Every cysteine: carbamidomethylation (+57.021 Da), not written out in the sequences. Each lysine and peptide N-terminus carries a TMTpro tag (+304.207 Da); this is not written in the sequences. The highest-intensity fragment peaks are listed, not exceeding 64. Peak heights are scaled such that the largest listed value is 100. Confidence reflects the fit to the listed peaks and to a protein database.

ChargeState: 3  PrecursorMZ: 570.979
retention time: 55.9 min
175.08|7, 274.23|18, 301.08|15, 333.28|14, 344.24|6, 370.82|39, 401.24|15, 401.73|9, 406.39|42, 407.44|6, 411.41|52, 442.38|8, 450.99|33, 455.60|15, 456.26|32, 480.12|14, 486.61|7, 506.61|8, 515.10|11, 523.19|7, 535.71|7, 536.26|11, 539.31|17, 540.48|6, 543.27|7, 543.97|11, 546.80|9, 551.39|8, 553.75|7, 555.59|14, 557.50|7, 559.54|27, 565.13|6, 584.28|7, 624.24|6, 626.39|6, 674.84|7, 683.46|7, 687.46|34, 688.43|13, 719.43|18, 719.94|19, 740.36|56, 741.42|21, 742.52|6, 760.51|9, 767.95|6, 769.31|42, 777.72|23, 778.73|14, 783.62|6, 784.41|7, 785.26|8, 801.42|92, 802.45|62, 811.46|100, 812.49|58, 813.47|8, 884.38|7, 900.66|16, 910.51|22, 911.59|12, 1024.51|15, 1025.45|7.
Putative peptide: AYSGGAVNLYHVR (firm)
Modifications: only the fixed ones
Chemical formula: C71[13C]7H120N20[15N]2O21
Share of listed intensity explained: 71%
Bonds covered: 10 of 12
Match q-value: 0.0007
Protein match: Proteasome subunit beta type-5 (Psmb5, O55234)
Position in protein: 227-239
Organism: Mus musculus
Neutral mass: 1709.915 Da
Peptide ends: one end was not made by the enzyme
Residues whose order the peaks leave open: A1-Y2, L9-Y10
Peak annotations: 175.08 = y1 | 274.23 = y2 | 301.08 = y7 3+ | 370.82 = b5 2+ | 401.24 = y6 2+ | 406.39 = b6 2+ | 411.41 = y3 | 450.99 = y7 2+ | 515.10 = y9 2+ | 539.31 = b2 | 540.48 = b2 isotope | 543.27 = y10 2+ | 565.13 = prec-H2O 3+ | 626.39 = b3 | 683.46 = b4 | 687.46 = y5 | 688.43 = y5 isotope | 719.43 = b11 2+ | 740.36 = b5 | 741.42 = b5 isotope | 769.31 = b12 2+ | 784.41 = y6-NH3 | 801.42 = y6 | 802.45 = y6 isotope | 811.46 = b6 | 812.49 = b6 isotope | 900.66 = y7 | 910.51 = b7 | 911.59 = b7 isotope | 1024.51 = b8 | 1025.45 = b8 isotope

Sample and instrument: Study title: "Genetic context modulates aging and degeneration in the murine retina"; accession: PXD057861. The analysed material came from Mus musculus. The sample: material: retina; mixed conditions: nine mouse strains at 4, 12 and 18 months, both sexes, plus pooled carrier channel. Digestion enzyme: trypsin. How were the spectra acquired? On Orbitrap Eclipse, using CID. Fragment m/z values are accurate only to about 0.5.